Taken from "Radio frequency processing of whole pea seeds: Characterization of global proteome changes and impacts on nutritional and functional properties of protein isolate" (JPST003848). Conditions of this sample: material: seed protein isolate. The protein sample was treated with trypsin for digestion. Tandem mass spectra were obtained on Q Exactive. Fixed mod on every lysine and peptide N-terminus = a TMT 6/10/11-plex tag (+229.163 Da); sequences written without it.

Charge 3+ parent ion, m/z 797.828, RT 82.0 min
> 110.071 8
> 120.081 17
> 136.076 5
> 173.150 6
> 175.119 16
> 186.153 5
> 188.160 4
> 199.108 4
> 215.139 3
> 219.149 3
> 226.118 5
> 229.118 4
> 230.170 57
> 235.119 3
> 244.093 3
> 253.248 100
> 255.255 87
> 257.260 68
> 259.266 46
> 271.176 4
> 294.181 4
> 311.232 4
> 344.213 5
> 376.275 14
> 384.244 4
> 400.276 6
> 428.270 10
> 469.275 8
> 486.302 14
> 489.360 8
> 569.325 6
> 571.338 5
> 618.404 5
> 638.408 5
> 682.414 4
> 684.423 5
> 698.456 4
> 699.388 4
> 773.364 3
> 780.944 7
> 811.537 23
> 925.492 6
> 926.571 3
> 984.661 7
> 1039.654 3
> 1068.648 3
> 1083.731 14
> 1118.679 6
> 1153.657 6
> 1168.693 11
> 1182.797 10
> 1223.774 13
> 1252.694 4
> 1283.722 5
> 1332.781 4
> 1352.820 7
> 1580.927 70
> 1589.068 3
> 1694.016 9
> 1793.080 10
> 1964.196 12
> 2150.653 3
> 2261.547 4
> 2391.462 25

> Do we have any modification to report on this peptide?
No, none to report.

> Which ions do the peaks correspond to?
- 175.119: y1
- 486.302: y4
- 698.456: y6
- 811.537: y7
- 926.571: y8
- 1039.654: y9
- 1168.693: y10
- 1283.722: y11
- 1964.196: y15
- 428.270: b2
- 638.408: b4
- 1223.774: b7
- 1352.820: b8
- 1580.927: b10
- 1694.016: b11
- 1793.080: b12
- 271.176: y2-NH3
- 469.275: y4-NH3
- 400.276: a2
- 2391.462: precursor
- 230.170: whole tag

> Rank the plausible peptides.
PTPLLKDELDIVIPTIR, probability 0.99

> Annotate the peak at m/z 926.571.
What appears at m/z 926.571 is y8, namely the last 8 residues (DIVIPTIR), charge 1+.